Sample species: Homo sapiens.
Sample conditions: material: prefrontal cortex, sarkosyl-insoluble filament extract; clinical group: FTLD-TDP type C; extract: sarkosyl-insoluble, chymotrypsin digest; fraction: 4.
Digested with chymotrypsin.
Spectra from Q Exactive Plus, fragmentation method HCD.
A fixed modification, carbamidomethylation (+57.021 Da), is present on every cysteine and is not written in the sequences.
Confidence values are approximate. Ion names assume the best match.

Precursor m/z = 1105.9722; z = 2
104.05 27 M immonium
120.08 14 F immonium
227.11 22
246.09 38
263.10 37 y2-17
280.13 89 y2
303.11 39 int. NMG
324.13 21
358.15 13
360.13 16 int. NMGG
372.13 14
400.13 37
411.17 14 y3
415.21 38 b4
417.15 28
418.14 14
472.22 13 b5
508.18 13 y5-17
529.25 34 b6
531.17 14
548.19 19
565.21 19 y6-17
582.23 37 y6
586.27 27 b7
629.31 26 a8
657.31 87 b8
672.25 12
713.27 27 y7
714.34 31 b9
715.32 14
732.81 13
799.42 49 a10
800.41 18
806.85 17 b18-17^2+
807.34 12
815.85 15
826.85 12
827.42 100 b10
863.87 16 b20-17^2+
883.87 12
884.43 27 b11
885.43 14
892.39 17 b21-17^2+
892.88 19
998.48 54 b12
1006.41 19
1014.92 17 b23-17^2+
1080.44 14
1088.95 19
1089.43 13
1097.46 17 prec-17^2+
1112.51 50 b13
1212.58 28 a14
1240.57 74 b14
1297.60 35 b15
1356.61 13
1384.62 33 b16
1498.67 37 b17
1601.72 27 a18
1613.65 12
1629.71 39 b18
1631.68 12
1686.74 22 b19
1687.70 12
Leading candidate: GNSRGGGAGLGNNQGSNMGGGMNF
How sure: high
Mods: none
Theoretical neutral mass: 2209.9341 Da
Mass error: -1.9 ppm
Bonds covered: 18 of 23
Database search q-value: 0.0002
Protein match: TAR DNA-binding protein 43 (TARDBP, Q13148)
Protein positions: 290-313
Species: Homo sapiens